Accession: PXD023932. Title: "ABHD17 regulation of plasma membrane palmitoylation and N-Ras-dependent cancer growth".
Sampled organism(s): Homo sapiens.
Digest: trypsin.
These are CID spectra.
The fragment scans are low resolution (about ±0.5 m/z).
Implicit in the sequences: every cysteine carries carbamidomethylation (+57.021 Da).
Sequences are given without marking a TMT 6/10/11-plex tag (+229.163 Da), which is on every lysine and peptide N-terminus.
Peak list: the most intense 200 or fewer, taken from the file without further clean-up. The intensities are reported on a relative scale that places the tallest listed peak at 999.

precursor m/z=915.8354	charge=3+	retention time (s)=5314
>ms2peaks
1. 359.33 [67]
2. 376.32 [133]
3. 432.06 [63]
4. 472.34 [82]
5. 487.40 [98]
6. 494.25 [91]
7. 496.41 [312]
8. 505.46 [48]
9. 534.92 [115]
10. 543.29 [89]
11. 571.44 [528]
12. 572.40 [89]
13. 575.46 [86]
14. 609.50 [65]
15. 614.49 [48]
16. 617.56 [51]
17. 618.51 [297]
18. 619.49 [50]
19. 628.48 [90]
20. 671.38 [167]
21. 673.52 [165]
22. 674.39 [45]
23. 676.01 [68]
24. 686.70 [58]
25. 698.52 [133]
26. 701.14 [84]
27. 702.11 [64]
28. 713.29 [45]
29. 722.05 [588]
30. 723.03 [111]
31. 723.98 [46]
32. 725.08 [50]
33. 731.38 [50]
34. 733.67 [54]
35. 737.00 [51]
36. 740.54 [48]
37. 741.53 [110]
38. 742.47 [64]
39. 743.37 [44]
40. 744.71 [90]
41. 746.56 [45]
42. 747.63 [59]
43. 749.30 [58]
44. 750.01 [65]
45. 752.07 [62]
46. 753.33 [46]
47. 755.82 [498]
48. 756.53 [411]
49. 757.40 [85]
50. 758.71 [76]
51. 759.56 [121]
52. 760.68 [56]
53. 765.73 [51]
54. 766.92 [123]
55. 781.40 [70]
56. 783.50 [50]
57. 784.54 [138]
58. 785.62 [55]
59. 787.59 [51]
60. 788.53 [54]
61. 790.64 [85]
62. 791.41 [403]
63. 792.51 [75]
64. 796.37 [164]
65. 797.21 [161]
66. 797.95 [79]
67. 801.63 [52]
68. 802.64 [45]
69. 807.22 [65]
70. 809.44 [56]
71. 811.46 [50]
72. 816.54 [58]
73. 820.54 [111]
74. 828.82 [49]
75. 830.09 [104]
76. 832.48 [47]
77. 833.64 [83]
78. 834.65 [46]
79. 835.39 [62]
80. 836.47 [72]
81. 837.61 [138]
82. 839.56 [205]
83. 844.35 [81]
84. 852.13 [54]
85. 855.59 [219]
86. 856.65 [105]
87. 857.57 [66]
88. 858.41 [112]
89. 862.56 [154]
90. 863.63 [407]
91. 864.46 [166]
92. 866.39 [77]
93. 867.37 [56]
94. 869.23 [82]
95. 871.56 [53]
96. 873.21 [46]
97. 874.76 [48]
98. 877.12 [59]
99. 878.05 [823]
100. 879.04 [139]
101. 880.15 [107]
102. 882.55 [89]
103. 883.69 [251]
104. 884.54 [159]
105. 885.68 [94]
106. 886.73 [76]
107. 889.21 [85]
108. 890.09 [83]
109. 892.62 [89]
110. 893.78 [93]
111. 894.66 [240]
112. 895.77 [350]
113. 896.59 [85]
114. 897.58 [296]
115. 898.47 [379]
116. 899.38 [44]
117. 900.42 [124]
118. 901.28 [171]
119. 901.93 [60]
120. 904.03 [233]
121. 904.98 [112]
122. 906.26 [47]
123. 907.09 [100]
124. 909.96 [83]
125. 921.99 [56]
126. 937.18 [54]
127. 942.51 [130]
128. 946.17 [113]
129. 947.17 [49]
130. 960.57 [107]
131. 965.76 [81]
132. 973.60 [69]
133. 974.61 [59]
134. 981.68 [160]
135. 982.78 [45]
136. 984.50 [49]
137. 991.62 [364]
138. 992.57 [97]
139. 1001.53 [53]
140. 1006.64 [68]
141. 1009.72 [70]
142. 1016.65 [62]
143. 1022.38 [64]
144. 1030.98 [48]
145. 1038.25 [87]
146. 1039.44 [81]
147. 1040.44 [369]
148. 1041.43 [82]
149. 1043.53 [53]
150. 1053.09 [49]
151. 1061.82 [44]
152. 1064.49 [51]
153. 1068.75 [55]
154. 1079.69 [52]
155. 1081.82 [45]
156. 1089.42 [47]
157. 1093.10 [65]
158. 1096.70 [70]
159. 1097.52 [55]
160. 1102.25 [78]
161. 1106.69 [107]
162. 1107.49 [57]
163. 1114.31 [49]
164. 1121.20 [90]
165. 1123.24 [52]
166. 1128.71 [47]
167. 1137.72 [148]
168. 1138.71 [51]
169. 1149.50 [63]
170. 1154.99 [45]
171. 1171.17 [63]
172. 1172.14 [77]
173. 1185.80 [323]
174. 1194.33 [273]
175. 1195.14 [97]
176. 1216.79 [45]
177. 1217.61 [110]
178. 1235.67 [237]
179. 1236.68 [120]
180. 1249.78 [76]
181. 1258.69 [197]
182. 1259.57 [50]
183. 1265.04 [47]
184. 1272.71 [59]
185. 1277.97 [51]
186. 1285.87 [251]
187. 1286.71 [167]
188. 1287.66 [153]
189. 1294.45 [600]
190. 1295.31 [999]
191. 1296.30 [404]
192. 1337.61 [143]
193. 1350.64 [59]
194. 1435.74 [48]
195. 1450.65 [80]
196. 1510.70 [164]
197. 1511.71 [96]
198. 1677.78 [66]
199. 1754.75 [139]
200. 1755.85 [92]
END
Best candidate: ELAQIAGRPTEDEDEKEK
Confidence: almost certain
Mods: only the fixed ones
Mass error: +1.6 ppm
Explained intensity: 28%
Backbone bonds with an ion: 14 of 17
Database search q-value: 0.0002
Source protein: Protein phosphatase 1G (PPM1G, O15355)
Residues: 113-130
Organism: Homo sapiens
Precursor neutral mass: 2744.484 Da
Order taken from the database: G7-R8, P9-E11
Fragment matches:
878.05 → b14^2+
755.82 → b12^2+
991.62 → y4
1185.80 → b17^2+
496.41 → y4^2+
618.51 → y6^2+
1194.33 → y17^2+
1235.67 → y6
855.59 → b6
839.56 → y10^2+
671.38 → b4
1510.70 → b12
981.68 → y13^2+
862.56 → y3
1137.72 → y16^2+
1754.75 → b14
784.54 → b5
698.52 → b11^2+
376.32 → y1
942.51 → b15^2+
1236.68 → y6 M+1
534.92 → b8^2+
946.17 → y12^2+
820.54 → b13^2+
1217.61 → y6-18
1106.69 → y5
856.65 → b6 M+1
992.57 → y4 M+1
1511.71 → b12 M+1
1755.85 → b14 M+1
1121.20 → b16^2+
543.29 → b3
1038.25 → y14^2+
909.96 → prec-18^3+
472.34 → b2
1677.78 → y10
1350.64 → y7
1107.49 → y5 M+1
785.62 → b5 M+1
1068.75 → b8
505.46 → y2